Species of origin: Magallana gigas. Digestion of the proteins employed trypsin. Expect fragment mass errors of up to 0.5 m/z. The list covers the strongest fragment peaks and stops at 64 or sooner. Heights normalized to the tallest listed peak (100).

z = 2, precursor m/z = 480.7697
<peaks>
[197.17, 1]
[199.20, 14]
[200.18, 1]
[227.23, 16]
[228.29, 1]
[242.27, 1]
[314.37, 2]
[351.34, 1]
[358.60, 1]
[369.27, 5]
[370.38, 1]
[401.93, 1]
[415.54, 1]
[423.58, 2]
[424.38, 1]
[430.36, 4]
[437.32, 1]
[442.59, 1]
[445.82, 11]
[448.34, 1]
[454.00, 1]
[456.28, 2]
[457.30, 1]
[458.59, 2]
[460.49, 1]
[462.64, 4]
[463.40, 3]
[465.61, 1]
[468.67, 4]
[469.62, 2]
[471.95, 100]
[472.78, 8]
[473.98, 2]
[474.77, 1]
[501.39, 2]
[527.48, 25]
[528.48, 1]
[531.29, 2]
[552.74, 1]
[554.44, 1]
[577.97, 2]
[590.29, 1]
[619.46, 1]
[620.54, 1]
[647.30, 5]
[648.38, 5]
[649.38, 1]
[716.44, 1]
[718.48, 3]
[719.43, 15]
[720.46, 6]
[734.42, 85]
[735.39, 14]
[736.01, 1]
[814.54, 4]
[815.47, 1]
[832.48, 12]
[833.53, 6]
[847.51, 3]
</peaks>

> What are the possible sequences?
* ILSGSQIDK (0.95)

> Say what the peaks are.
a2: 199.20
b2: 227.23
a5: 430.36
precursor-H2O++: 471.95
y6: 647.30
y7: 734.42
y7 isotope: 735.39
b8: 814.54
b8 isotope: 815.47
y8: 847.51